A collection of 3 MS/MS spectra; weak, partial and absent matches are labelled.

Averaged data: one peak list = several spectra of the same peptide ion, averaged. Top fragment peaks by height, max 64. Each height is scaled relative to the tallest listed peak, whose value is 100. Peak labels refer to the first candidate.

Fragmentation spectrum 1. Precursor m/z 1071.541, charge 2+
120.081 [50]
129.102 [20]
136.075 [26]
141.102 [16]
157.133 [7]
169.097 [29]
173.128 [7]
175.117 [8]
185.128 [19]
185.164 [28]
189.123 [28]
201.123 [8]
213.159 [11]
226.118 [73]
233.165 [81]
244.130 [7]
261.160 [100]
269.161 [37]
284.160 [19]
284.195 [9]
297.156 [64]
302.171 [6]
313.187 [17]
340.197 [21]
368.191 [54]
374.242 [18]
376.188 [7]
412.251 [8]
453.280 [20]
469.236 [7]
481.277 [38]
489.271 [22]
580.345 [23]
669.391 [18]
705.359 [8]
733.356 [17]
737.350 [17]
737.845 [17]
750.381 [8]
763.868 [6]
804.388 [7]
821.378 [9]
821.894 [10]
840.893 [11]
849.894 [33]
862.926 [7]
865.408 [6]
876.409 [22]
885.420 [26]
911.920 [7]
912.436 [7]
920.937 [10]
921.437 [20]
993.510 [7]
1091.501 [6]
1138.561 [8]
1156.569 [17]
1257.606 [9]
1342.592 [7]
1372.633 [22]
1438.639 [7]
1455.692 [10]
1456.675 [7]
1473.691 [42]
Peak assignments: 189.123 y2, 669.391 y8, 261.160 b2, 374.242 b3, 489.271 b4, 750.381 b6, 865.408 b7, 993.510 b8, 1156.569 b9, 1257.606 b10, 1372.633 b11, 1473.691 b12, 737.350 b12 2+, 821.378 b14 2+, 849.894 b15 2+, 885.420 b16 2+, 920.937 b17 2+, 284.195 y3-H2O, 733.356 b6-NH3, 1138.561 b9-H2O, 1455.692 b12-H2O, 1456.675 b12-NH3, 840.893 b15-H2O 2+, 876.409 b16-H2O 2+, 911.920 b17-H2O 2+, 912.436 b17-NH3 2+, 233.165 a2, 141.102 int. PA-CO, 157.133 int. AL-CO, 169.097 int. PA, 185.128 int. AL, 185.164 int. LV-CO, 213.159 int. LV, 226.118 int. PAG, 244.130 int. DK, 297.156 int. PAGA, 313.187 int. GAAL, 368.191 int. PAGAA, 376.188 int. FID, 481.277 int. PAGAAL, 120.081 F immonium, 136.075 Y immonium, 737.845 b12 2+ iso1, 821.894 b14 2+ iso1, 921.437 b17 2+ iso1
Leading candidate: LFIDNFDKYTDTPAGAALVA
Match confidence: 99%
Species: Escherichia coli | Residues whose order the peaks leave open: L1-F2, N5-F6, P13-A14, V19-A20

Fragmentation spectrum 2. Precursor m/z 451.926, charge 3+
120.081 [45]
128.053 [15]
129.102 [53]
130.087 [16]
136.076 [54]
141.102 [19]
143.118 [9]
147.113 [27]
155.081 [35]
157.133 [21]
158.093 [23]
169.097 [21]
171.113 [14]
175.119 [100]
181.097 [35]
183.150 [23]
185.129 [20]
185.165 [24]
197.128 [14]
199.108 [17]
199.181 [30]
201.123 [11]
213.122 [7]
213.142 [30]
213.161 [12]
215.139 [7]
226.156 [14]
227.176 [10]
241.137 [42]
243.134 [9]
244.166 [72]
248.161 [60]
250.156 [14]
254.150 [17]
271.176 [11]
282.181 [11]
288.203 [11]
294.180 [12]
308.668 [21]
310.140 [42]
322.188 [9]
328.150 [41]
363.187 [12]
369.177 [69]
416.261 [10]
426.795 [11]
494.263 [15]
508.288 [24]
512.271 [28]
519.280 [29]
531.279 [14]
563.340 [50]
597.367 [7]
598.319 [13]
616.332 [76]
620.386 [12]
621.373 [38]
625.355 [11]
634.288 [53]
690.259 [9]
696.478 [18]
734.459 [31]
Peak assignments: 147.113 y1, 248.161 y2, 363.187 y3, 519.280 y5, 616.332 y6, 308.668 y6 2+, 185.129 b2, 625.355 b6, 129.102 y1-H2O, 130.087 y1-NH3, 598.319 y6-H2O, 157.133 a2, 597.367 a6
Leading candidate: LAIPTELPGVDTK
Match confidence: 99%
Species: Escherichia coli | Residues whose order the peaks leave open: L1-A2, I3-E6, G9-V10

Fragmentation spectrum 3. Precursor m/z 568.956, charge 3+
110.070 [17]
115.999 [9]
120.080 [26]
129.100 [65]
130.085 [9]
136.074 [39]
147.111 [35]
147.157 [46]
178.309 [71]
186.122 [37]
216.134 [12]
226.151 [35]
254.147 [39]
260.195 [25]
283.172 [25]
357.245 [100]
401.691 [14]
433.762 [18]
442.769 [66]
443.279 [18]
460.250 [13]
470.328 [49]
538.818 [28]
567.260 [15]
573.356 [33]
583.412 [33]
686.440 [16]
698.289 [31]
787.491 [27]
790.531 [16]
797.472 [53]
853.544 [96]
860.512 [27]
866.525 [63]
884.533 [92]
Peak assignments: 147.111 y1, 260.195 y2, 357.245 y3, 470.328 y4, 583.412 y5, 860.512 y7, 186.122 b2, 567.260 b5, 698.289 b6, 129.100 y1-H2O, 130.085 y1-NH3, 120.080 F immonium, 136.074 Y immonium
Leading candidate: KGM[Oxidation]FSMM[Oxidation]NYLLPLK
Match confidence: 70%
Other contenders: KGMFSM[Oxidation]M[Oxidation]NYLLPLK, 20%; KGM[Oxidation]FSM[Oxidation]MNYLLPLK, 5%
These differ only in where the modification sits.
Species: Escherichia coli

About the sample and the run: Organism: Escherichia coli. The experiment used HCD for fragmentation.